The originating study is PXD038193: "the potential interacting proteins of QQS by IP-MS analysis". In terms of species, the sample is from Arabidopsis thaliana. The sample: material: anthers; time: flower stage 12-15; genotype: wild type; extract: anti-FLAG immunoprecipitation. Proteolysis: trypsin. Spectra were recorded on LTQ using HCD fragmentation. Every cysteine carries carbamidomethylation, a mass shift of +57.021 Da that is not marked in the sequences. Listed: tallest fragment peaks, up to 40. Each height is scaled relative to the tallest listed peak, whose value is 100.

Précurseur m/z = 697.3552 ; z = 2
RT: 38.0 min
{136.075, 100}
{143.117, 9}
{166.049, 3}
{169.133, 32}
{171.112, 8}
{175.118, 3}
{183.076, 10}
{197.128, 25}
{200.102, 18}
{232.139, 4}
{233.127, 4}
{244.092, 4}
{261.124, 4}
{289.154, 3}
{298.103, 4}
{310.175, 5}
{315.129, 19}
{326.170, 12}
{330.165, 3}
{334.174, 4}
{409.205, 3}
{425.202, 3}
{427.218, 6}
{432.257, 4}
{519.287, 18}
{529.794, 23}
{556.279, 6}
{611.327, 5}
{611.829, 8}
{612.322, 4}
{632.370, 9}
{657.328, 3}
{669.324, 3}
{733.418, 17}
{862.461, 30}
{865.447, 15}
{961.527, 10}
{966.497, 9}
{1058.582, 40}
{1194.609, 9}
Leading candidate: AQDITPVMLDYK [confident, 99%]
Calculated mass: 1392.6959 Da
Mass error: -0.0 ppm
Bond coverage: 7 of 11
Peptide ends: one end was not made by the enzyme
Order taken from the database: A1-Q2, P6-V7, M8-L9, Y11-K12
Marked peaks:
{136.075, 100} (imm(Y))
{143.117, 9} (?)
{166.049, 3} (?)
{169.133, 32} (?)
{171.112, 8} (?)
{175.118, 3} (?)
{183.076, 10} (b2-NH3)
{197.128, 25} (?)
{200.102, 18} (b2)
{232.139, 4} (?)
{233.127, 4} (?)
{244.092, 4} (?)
{261.124, 4} (?)
{289.154, 3} (?)
{298.103, 4} (b3-NH3)
{310.175, 5} (y2)
{315.129, 19} (b3)
{326.170, 12} (?)
{330.165, 3} (internal DIT)
{334.174, 4} (?)
{409.205, 3} (?)
{425.202, 3} (y3)
{427.218, 6} (internal DITP)
{432.257, 4} (?)
{519.287, 18} (?)
{529.794, 23} (?)
{556.279, 6} (internal PVMLD)
{611.327, 5} (?)
{611.829, 8} (?)
{612.322, 4} (?)
{632.370, 9} (?)
{657.328, 3} (?)
{669.324, 3} (y5)
{733.418, 17} (?)
{862.461, 30} (?)
{865.447, 15} (y7)
{961.527, 10} (?)
{966.497, 9} (y8)
{1058.582, 40} (?)
{1194.609, 9} (y10)